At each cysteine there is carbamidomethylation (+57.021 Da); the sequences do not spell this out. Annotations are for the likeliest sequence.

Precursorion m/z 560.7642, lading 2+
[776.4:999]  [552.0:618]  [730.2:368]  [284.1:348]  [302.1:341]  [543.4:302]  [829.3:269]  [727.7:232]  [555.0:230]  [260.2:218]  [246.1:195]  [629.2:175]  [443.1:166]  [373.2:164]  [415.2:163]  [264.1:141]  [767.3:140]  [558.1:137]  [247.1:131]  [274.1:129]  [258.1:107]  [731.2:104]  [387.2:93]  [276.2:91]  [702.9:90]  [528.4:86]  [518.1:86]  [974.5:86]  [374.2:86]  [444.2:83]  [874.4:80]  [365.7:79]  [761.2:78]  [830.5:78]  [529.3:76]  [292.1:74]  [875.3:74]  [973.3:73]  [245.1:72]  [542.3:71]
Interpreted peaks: [(443.1, "y3"), (558.1, "y4"), (629.2, "y5"), (730.2, "y6"), (365.7, "y6^2"), (829.3, "y7"), (415.2, "y7^2"), (292.1, "b2"), (974.5, "y8-H2O"), (274.1, "b2-H2O"), (373.2, "b3-H2O"), (264.1, "a2"), (552.0, "precursor-H2O^2"), (731.2, "y6 isotope"), (830.5, "y7 isotope")]
Sequence: QYVTADMHR (0.99)
Modifications: none
Precursor mass error: +0.6 ppm
Bonds covered: 5 of 8
Source protein: Polyketide synthase PksM (pksM, P40872)
Taxon: Bacillus subtilis
Neutral mass: 1119.514 Da
Residues the ladder does not order: Q1-Y2, M7-R9

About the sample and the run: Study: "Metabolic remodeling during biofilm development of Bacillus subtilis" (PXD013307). Biological source: Bacillus subtilis subsp. subtilis NCIB 3610 = ATCC 6051 = DSM 10. Sample conditions: strain: NCIB 3610; material: pellicle biofilm cells; time: 28 h. Protein digestion was performed with trypsin. These are HCD spectra. Fragments were measured at unit resolution, so match them within 0.5 m/z.